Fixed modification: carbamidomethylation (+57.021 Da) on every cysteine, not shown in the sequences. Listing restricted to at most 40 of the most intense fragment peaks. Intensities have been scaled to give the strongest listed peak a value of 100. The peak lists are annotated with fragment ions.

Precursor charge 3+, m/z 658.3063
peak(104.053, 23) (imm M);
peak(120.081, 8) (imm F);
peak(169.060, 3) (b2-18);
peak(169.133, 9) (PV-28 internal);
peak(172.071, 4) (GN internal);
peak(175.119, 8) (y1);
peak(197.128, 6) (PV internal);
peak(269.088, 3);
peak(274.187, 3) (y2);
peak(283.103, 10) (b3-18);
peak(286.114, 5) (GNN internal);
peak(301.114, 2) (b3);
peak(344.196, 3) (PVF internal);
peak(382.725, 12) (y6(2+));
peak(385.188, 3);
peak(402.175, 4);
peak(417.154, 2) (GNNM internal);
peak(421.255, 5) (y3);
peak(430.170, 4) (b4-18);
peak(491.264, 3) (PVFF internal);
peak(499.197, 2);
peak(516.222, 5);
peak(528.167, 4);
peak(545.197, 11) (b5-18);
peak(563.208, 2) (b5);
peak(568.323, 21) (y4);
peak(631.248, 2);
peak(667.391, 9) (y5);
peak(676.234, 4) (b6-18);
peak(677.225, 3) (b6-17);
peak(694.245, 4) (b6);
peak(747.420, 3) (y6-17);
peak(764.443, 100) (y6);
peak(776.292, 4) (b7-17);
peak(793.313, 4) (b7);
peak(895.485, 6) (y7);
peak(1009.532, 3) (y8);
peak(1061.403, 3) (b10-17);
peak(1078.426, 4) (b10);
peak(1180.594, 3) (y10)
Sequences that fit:
1. EGNFDMVGNNMPVFFVR	very high
PTMs: none
Formula: C88H129N23O25S2
Mass error: -0.0 ppm
Intensity explained: 93%
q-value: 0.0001
Stretches of unproven order: E1-N3, F4-D5, G8-N9

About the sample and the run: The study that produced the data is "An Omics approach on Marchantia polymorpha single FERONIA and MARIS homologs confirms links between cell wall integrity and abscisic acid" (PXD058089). The sample is from Marchantia polymorpha. The sample: run type: fraction series; material: thallus with rhizoids; pooled conditions: Tak-1, Tak-2, Mpfer-1, Mpmri-1; extract: strong cation exchange fractionation; fraction: SCX fraction 7. The protease used was trypsin. Fragment spectra were generated by HCD and measured on Q Exactive Plus.